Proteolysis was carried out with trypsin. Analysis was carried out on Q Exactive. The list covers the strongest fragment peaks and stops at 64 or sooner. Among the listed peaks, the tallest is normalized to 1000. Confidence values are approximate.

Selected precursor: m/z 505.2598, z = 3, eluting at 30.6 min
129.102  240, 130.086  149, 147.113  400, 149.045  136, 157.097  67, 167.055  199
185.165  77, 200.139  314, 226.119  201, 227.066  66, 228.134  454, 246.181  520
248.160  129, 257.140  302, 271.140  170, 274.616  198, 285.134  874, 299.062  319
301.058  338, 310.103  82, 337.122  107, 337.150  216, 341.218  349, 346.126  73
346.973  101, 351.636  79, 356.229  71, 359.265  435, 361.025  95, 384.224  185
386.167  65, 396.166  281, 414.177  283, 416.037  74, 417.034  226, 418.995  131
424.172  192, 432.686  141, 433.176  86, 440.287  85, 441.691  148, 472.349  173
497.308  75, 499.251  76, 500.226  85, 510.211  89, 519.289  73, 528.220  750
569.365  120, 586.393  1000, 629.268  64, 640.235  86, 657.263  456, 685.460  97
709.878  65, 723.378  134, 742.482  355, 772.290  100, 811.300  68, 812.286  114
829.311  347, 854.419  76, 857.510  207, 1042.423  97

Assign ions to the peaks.
147.11 [y1]; 246.18 [y2]; 359.27 [y3]; 472.35 [y4]; 586.39 [y5]; 685.46 [y6]; 742.48 [y7]; 857.51 [y8]; 285.13 [b2]; 414.18 [b3]; 528.22 [b4]; 657.26 [b5]; 772.29 [b6]; 829.31 [b7]; 1042.42 [b9]; 129.10 [y1-H2O]; 130.09 [y1-NH3]; 569.37 [y5-NH3]; 396.17 [b3-H2O]; 510.21 [b4-H2O]; 640.24 [b5-NH3]; 811.30 [b7-H2O]; 812.29 [b7-NH3]; 257.14 [a2]; 500.23 [a4]; 629.27 [a5]; 499.25 [precursor-H2O 3+]; 157.10 [internal GV]; 200.14 [internal NI-CO]; 228.13 [internal NI]; 271.14 [internal GVN]; 341.22 [internal NII]; 384.22 [internal GVNI]; 386.17 [internal DGVN]; 440.29 [internal VNII]

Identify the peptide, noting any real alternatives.
HFENEDGVNIIVK [secure]

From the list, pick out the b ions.
b2, b3, b4, b5, b6, b7 and b9.

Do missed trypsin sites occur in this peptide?
There are none.

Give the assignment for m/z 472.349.
The peak at m/z 472.349 comes from y4, that is, the last 4 residues (IIVK), charge 1+.